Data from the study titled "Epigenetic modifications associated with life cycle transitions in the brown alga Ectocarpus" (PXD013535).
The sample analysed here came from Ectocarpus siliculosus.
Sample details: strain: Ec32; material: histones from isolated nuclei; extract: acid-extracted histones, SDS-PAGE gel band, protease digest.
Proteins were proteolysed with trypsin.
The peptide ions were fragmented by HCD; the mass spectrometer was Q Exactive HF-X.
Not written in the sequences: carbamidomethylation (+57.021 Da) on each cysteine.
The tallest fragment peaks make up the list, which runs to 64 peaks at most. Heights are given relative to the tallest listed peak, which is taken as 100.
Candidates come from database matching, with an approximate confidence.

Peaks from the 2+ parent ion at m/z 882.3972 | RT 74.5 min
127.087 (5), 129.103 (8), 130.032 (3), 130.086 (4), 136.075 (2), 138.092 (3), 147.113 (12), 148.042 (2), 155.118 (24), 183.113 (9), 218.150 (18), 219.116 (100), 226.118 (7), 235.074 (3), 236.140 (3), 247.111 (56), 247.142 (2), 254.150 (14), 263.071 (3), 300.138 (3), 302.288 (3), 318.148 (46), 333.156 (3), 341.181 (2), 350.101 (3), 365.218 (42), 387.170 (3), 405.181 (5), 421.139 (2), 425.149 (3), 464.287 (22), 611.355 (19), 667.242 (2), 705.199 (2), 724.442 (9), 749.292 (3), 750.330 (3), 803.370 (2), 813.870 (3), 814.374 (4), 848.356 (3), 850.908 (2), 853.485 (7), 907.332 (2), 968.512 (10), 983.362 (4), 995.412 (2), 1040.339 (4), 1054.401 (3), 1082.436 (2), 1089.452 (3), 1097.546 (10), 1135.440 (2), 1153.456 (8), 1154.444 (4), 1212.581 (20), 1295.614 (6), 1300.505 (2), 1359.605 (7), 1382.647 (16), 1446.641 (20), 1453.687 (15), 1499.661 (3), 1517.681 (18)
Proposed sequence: M[Oxidation]VASM[Oxidation]DEDELFVFAK
Confidence: 0.99
Modified residues: oxidation on M1 and oxidation on M5; Elemental formula: C77H118N16O27S2; Theoretical neutral mass: 1762.7794 Da; Precursor error: +0.3 ppm; Bonds covered: 13 of 14; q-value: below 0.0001; Taxon: Ectocarpus siliculosus; Observed mass: 1762.780 Da; Order not shown by the fragments: M1-V2
Annotation: y1 = 147.11; y2 = 218.15; y3 = 365.22; y4 = 464.29; y5 = 611.36; y6 = 724.44; y7 = 853.49; y8 = 968.51; y9 = 1097.55; y10 = 1212.58; y11 = 1359.61; y12 = 1446.64; y13 = 1517.68; b2 = 247.11; b3 = 318.15; b4 = 405.18; b6 = 667.24; b11 = 1300.51; y1-H2O = 129.10; y1-NH3 = 130.09; y11-CH4SO = 1295.61; y12-CH4SO = 1382.65; y13-CH4SO = 1453.69; y13-H2O = 1499.66; b2-CH4SO = 183.11; b3-CH4SO = 254.15; b3-H2O = 300.14; b4-CH4SO = 341.18; b4-H2O = 387.17; b10-H2O = 1135.44; a2 = 219.12; int(SM[Oxidation]) = 235.07; int(FV) = 247.14; int(M[Oxidation]D) = 263.07; int(SM[Oxidation]D) = 350.10; int(ASM[Oxidation]D) = 421.14